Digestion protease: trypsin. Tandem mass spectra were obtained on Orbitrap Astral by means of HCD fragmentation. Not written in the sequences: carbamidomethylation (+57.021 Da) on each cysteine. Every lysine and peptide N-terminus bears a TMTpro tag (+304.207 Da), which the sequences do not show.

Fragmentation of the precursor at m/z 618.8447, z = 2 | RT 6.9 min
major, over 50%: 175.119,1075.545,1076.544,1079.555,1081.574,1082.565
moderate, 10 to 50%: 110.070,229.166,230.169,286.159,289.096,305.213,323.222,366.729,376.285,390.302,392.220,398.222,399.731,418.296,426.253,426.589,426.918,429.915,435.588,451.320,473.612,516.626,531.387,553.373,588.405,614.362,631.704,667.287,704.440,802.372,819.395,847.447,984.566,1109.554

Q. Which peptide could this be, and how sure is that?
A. LLGWCQR (85%)

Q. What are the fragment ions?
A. 175.12 [y1]; 305.21 [whole tag]; 390.30 [a1]; 418.30 [b1]; 531.39 [b2]; 588.41 [b3]; 802.37 [y6-NH3]; 819.40 [y6]

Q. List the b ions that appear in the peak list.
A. b1, b2 and b3.

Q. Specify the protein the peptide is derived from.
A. [F-actin]-monooxygenase MICAL3 (MICAL3, Q7RTP6), residues 524 to 530.

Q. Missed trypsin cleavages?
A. No site was missed.